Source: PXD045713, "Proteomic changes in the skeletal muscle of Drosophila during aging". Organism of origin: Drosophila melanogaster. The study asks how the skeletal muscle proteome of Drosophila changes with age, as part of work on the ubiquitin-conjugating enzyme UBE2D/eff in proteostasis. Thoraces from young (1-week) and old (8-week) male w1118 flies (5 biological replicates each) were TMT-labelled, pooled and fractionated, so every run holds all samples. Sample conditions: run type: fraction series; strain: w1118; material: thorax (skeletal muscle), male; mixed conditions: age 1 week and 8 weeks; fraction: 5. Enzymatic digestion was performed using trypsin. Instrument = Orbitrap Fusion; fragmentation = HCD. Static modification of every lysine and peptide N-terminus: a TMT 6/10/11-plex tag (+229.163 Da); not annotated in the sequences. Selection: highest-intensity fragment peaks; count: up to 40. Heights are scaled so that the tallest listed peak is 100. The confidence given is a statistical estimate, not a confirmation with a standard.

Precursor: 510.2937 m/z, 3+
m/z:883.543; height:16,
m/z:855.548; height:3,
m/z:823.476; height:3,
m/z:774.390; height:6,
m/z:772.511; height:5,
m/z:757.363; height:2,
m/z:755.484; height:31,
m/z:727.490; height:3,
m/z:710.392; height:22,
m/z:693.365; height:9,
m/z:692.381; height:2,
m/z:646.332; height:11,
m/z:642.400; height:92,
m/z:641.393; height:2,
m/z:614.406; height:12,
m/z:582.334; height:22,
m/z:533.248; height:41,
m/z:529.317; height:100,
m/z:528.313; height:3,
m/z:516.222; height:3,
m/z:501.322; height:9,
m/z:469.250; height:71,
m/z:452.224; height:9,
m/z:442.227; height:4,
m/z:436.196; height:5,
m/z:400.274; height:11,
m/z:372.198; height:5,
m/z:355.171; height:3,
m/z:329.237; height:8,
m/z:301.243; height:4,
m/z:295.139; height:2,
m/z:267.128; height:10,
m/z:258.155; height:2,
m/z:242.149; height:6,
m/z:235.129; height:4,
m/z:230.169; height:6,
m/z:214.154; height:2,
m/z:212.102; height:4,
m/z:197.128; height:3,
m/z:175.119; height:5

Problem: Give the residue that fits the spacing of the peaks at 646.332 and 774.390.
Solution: Subtraction gives 128.058, which matches the residue mass of glutamine (Q) (128.059).

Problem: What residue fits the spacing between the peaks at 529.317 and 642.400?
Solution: That is a gap of 113.083, so it matches leucine or isoleucine (L/I) (residue mass 113.084).

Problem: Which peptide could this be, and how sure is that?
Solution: VAEILQLPNM(ox)R (almost certain)

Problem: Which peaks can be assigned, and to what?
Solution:
175.119  y1
212.102  internal-PN
214.154  internal-LQ-CO
230.169  intact tag
235.129  y4-CH4SO^2
242.149  internal-LQ
258.155  y2-CH4SO
267.128  y4^2
301.243  a1
329.237  b1
372.198  y3-CH4SO
400.274  b2
436.196  y3
469.250  y4-CH4SO
501.322  a3
516.222  y4-NH3
529.317  b3
533.248  y4
582.334  y5-CH4SO
614.406  a4
642.400  b4
646.332  y5
710.392  y6-CH4SO
727.490  a5
755.484  b5
757.363  y6-NH3
774.390  y6
823.476  y7-CH4SO
855.548  a6
883.543  b6

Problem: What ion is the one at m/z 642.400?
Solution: That peak, m/z 642.400, is b4: the first 4 residues (VAEI), charge 1+.